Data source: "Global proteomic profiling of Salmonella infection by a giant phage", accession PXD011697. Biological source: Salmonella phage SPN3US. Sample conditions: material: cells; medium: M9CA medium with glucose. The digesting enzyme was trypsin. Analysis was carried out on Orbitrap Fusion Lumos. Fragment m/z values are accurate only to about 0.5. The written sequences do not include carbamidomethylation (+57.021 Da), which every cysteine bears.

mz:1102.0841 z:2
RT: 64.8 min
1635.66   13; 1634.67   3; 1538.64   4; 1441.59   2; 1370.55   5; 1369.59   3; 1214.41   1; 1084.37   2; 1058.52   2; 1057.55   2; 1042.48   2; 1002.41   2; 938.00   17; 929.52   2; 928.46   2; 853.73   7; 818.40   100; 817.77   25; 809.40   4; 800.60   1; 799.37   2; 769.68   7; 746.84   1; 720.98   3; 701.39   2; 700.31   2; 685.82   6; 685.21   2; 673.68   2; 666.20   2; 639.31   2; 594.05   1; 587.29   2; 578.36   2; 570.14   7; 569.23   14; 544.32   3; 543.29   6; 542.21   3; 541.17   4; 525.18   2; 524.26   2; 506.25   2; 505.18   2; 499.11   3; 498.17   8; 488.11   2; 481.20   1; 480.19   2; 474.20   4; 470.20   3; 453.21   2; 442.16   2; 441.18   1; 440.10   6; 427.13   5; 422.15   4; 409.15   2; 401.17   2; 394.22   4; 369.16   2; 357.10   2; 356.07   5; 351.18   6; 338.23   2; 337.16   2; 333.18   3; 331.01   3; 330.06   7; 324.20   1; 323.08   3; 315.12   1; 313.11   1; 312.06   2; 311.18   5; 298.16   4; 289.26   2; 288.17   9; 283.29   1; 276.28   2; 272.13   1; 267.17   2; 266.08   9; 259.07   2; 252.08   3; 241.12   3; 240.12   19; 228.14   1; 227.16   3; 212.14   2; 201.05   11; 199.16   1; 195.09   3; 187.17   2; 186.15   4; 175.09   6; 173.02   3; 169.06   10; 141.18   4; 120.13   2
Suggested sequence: AEEPAAPPAPSKEEVLLGEIR
Match confidence: near certain
Other possibilities: nothing close
Modified residues: none | Mass error: +0.2 ppm | Cleavages seen: 14 of 20 | Observed mass: 2202.154 Da | Residues whose order the peaks leave open: A1-E2, A9-K12, E14-V15, G18-E19
Fragment ions: 818.40 y15(2+), 938.00 y18(2+), 569.23 b6, 201.05 b2, 288.17 y2, 498.17 b5, 330.06 b3, 570.14 b6 isotope, 175.09 y1, 427.13 b4, 474.20 y4, 541.17 a6, 470.20 a5, 173.02 a2, 720.98 y13(2+), 499.11 b5 isotope, 480.19 b5-18, 928.46 y8, 1057.55 y9, 587.29 y5, 700.31 y6, 666.20 b7, 409.15 b4-18